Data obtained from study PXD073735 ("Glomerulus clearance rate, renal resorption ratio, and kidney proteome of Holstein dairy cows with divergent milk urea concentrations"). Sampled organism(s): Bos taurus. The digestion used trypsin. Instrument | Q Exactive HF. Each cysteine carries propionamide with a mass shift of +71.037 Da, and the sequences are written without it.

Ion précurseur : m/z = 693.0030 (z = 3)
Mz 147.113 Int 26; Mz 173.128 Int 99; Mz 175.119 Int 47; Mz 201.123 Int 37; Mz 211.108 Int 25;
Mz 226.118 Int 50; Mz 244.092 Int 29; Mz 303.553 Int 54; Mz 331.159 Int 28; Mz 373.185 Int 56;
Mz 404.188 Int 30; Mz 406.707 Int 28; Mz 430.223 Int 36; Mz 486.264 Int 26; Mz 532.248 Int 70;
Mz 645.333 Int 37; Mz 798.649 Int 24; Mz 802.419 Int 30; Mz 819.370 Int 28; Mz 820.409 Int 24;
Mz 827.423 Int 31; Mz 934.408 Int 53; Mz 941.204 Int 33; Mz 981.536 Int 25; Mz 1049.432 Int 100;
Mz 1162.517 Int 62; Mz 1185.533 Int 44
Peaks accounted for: 175.12 is y1, 226.12 is internal-PQ, 331.16 is b3, 373.19 is internal-PQF, 404.19 is y3, 430.22 is b4, 532.25 is y4, 645.33 is y5, 802.42 is b7, 819.37 is y6, 934.41 is y7, 1049.43 is y8, 1162.52 is y9
Assignment: TTQVPQFILDDCIQNDR
Assignment confidence: 99%
Mods: only the fixed ones | Calculated mass: 2075.9946 Da | Share of listed intensity explained: 55% | Bond coverage: 11 of 16 | From protein: ATP-dependent RNA helicase A (DHX9, Q28141) | Species: Bos taurus | Order not fixed by the main ion series: T1-Q3, P5-F7, N15-D16